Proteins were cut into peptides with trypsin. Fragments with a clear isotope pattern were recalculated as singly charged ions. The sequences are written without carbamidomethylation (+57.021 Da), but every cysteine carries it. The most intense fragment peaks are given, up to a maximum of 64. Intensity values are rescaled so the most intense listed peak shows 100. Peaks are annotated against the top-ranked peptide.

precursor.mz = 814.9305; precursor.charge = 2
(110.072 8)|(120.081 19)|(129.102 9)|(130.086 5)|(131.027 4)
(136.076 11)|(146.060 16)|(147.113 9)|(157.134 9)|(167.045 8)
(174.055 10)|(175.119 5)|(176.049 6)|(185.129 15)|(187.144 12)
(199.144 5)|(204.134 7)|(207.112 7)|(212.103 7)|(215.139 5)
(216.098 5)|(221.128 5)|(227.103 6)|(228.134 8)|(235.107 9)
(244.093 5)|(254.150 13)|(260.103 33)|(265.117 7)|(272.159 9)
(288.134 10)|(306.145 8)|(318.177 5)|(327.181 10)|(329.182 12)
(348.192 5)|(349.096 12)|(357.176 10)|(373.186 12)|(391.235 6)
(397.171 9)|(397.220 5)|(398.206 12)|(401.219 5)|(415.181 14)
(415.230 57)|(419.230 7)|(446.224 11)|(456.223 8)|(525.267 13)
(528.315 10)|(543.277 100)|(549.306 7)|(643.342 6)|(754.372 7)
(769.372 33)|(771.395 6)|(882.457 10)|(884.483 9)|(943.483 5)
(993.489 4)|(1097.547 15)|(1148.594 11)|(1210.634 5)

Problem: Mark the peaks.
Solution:
y1 147.113
y4 446.224
y5 543.277
y7 769.372
y8 882.457
y10 1097.547
y11 1210.634
b2 185.129
b3 272.159
b4 419.230
y1-H2O 129.102
y1-NH3 130.086
y5-H2O 525.267
y9-NH3 993.489
b3-H2O 254.150
b4-H2O 401.219
a2 157.134
a4 391.235
internal ASF-H2O 288.134
internal ASF 306.145
internal LSQ 329.182
internal SFL 348.192
internal PPSD 397.171
immonium F 120.081

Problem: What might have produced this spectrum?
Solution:
1. IASFLSQLPEPPSDK (secure, 99%)

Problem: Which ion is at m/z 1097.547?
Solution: The ion y10 gives the peak at m/z 1097.547; it corresponds to the last 10 residues (SQLPEPPSDK), charge 1+.

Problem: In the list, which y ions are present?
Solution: y1, y4, y5, y7, y8, y10 and y11.

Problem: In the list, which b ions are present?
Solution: b2, b3 and b4.

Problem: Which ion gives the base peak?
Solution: m/z 543.277 is y5: the last 5 residues (PPSDK), charge 1+.